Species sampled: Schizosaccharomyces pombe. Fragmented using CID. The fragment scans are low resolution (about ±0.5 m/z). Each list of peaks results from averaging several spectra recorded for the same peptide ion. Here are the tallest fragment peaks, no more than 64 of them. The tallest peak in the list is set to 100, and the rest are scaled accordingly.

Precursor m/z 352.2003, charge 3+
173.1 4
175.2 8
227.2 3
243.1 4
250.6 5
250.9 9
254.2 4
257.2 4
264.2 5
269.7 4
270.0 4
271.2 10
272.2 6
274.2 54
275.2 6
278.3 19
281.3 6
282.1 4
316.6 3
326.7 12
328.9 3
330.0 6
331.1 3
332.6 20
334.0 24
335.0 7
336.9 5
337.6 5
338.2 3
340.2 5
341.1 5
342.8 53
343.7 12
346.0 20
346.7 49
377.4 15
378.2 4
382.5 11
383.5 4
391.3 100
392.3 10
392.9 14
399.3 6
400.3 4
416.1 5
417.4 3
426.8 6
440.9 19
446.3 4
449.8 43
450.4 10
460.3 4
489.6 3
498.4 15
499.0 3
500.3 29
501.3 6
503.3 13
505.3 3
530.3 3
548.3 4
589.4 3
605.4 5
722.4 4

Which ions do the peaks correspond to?
y1 +R = 175.2, y2 +V = 274.2, y4 +PE = 500.3, y4 2+ = 250.9, y6 2+ +QR = 392.9, y7 2+ +N = 449.8, b2 +RN = 271.2, b3 +Q = 399.3, b4 2+ +R = 278.3, b5 2+ +P = 326.7, b6 2+ +E = 391.3, b7 2+ or y7-H2O 2+ = 440.9, y4 13C = 501.3

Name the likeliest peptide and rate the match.
#1 RNQRPEVR (99%)

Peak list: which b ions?
b2, b3, b4, b5 and b6.

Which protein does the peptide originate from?
Large ribosomal subunit protein eL24A (rpl2401, Q92354), residues 94 to 101 (other genes whose proteins hold it: 1).

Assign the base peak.
The ion observed at m/z 391.3 is b6 2+. It represents the first 6 residues (RNQRPE), charge 2+.

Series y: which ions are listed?
y1, y2, y4, y6 and y7.